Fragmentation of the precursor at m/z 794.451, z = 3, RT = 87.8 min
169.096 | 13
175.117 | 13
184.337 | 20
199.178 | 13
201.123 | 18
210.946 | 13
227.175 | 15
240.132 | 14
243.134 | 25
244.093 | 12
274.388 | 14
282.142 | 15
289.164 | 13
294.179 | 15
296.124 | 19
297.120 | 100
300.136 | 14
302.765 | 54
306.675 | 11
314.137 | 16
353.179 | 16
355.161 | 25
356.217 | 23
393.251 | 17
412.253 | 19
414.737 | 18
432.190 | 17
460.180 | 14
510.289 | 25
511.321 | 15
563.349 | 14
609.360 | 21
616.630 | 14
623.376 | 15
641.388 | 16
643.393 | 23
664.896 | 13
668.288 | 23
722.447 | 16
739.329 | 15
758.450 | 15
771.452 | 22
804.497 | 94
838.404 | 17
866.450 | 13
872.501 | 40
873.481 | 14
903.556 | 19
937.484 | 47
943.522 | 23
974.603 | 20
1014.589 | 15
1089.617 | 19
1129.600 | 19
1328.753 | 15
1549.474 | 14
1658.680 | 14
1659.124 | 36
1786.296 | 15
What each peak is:
294.179 → y2 +FK
393.251 → y3 +V
563.349 → y5 +AV
804.497 → y8 +GAI
903.556 → y9 +V
974.603 → y10 +A
1089.617 → y11 +D
1328.753 → y14 +PAA
243.134 → b2 +IE
356.217 → b3 +L
641.388 → b6 +ATL
510.289 → b5-H2O
623.376 → b6-H2O
722.447 → b7-H2O
240.132 → internal PAA
355.161 → internal PAAD
First choice: IELATLVPSEPAADAVGAIAVVFK [0.90]
Theoretical neutral mass: 2380.3254 Da; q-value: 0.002; Protein match: Fas-associated factor (Faf2, O77047); Organism: Drosophila melanogaster; Precursor neutral mass: 2380.331 Da; Residues whose order the peaks leave open: I1-E2, A4-L6, V7-E10, P11-A13, G17-I19, A20-V21, F23-K24

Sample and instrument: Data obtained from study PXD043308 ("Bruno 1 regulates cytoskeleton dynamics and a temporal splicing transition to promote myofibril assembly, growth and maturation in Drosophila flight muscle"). Source organism: Drosophila melanogaster. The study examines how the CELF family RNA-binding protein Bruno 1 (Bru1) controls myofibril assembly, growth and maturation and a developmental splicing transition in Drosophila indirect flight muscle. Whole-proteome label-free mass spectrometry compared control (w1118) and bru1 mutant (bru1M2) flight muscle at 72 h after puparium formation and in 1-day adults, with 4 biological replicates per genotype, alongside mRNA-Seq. Conditions of this sample: material: flight muscle. The digestion used trypsin. Note that the data were acquired on Q Exactive HF with HCD fragmentation.